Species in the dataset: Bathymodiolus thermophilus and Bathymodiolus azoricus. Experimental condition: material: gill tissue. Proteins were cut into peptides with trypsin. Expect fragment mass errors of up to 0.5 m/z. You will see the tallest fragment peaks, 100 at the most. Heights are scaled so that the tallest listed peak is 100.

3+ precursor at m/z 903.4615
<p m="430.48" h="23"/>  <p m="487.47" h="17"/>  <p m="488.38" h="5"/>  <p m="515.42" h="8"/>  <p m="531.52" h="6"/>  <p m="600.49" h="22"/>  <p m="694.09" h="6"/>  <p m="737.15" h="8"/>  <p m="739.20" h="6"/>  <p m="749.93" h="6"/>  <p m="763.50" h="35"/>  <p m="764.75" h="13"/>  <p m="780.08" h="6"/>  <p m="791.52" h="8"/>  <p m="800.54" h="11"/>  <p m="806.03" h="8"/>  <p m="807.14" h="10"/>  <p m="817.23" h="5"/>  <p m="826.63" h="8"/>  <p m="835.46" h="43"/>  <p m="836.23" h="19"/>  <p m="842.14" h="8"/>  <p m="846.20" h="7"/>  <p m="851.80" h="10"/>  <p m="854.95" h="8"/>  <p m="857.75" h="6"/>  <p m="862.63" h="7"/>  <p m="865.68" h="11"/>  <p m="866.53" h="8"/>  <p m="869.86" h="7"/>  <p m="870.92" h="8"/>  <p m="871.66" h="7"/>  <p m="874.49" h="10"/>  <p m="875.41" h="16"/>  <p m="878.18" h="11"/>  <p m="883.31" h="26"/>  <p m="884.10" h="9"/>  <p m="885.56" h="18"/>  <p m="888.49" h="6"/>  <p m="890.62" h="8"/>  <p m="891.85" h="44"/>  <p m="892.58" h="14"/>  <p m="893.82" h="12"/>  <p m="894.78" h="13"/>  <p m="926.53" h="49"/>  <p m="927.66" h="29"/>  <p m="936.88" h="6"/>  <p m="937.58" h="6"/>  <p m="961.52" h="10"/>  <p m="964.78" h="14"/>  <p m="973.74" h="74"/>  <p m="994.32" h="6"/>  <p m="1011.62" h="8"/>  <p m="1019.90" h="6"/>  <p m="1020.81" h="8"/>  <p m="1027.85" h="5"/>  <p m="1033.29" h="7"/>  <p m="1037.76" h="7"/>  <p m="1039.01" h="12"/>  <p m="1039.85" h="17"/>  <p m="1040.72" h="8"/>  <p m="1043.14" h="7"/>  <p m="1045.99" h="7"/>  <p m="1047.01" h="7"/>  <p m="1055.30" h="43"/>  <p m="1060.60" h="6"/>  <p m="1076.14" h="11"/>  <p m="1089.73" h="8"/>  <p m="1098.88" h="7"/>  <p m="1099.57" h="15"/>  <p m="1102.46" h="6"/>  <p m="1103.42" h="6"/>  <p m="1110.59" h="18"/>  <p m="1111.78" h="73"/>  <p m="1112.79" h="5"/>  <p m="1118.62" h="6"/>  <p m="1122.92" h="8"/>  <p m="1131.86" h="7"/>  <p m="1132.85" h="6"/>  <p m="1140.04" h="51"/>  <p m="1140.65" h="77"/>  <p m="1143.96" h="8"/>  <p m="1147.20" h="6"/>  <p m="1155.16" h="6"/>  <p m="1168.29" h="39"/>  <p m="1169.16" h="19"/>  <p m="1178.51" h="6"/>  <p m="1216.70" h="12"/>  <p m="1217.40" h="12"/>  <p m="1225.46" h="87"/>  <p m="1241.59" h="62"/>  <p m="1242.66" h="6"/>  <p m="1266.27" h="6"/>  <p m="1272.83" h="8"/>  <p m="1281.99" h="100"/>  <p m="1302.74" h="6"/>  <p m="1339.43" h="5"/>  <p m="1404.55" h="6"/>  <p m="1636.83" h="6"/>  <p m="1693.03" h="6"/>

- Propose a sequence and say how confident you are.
  NLFDGDEYGKLSQMALYYIGGIIK
Conf.: 99%
Lower-ranked matches: nothing close

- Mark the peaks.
  430.48 (y4) | 487.47 (y5) | 488.38 (y5 isotope) | 600.49 (y6) | 763.50 (y7) | 835.46 (b15²⁺) | 865.68 (y23³⁺) | 878.18 (y16²⁺) | 883.31 (b16-H2O²⁺ or b16-NH3²⁺) | 891.85 (b16²⁺) | 926.53 (y8) | 927.66 (y8 isotope) | 964.78 (b17-H2O²⁺) | 973.74 (b17²⁺) | 1011.62 (b9) | 1039.85 (y9) | 1040.72 (y9 isotope) | 1055.30 (b18²⁺) | 1111.78 (b19²⁺) | 1140.04 (b20²⁺) | 1225.46 (b22²⁺) | 1241.59 (y11 or y22²⁺) | 1281.99 (b23²⁺)

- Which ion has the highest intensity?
  m/z: 1281.99 | Ion: b23²⁺ | Description: the first 23 residues (NLFDGDEYGKLSQMALYYIGGII), charge 2+